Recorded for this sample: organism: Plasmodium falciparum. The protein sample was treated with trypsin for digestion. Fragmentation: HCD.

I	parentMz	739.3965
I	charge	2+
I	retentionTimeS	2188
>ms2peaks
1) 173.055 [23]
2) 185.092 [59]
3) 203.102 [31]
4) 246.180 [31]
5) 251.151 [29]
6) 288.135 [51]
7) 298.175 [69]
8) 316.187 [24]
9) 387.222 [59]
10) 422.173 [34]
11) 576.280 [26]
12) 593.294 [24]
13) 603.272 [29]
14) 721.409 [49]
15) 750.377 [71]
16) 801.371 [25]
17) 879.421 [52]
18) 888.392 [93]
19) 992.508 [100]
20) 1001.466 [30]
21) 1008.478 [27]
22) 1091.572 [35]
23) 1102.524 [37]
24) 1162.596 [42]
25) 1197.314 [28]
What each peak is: 246.180 -> y2, 750.377 -> y7, 879.421 -> y8, 992.508 -> y9, 1091.572 -> y10, 1162.596 -> y11, 203.102 -> b2, 316.187 -> b3, 387.222 -> b4, 185.092 -> b2-H2O, 298.175 -> b3-H2O
Proposed peptide: TTLAVLEGNADFVK
P(correct): 99%
PTMs: none; Elemental formula: C66H108N16O22; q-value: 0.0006